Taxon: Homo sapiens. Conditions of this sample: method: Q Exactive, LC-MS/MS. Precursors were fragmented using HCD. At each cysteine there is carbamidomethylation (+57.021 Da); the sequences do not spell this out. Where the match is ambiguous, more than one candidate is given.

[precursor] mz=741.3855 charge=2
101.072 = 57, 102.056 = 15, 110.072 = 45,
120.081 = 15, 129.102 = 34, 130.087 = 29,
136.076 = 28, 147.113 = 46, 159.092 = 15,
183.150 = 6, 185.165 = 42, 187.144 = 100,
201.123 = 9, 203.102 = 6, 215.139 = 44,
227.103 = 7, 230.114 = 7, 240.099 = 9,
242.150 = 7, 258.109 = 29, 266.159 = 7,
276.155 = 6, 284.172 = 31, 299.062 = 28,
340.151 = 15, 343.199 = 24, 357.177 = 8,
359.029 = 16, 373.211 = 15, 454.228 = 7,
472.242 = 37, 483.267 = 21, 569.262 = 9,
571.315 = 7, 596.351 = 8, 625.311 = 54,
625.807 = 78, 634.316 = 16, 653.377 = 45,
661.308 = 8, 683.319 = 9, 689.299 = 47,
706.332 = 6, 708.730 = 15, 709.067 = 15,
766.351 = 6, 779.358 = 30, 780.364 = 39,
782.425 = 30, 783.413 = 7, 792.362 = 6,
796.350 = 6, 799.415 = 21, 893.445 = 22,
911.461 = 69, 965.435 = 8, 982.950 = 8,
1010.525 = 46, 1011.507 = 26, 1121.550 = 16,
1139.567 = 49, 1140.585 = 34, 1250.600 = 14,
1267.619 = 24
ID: TLQEVEEGLAQHK (very strong)
Error: +2.9 ppm
Explained intensity: 68%
Bond coverage: 10 of 12
From protein: Alanine--glyoxylate aminotransferase (AGXT, P21549)
Organism: Homo sapiens
Neutral mass: 1480.756 Da
Residues the ladder does not order: T1-L2, A10-Q11
Peak identities:
- immonium Q, 101.072
- immonium E, 102.056
- immonium H, 110.072
- y1-H2O, 129.102
- y1-NH3, 130.087
- y1, 147.113
- a2, 187.144
- b2, 215.139
- QE-CO internal, 230.114
- QE-H2O internal, 240.099
- LQ internal, 242.150
- QE internal, 258.109
- y2-H2O, 266.159
- y2, 284.172
- b3, 343.199
- QEV internal, 357.177
- b4-H2O, 454.228
- b4, 472.242
- y4, 483.267
- b5, 571.315
- y5, 596.351
- y11-H2O++, 625.311
- y11-NH3++, 625.807
- y11++, 634.316
- y6, 653.377
- b6-NH3, 683.319
- y7, 782.425
- y8-H2O, 893.445
- y8, 911.461
- y9, 1010.525
- y10-H2O, 1121.550
- y10, 1139.567
- y11-NH3, 1250.600
- y11, 1267.619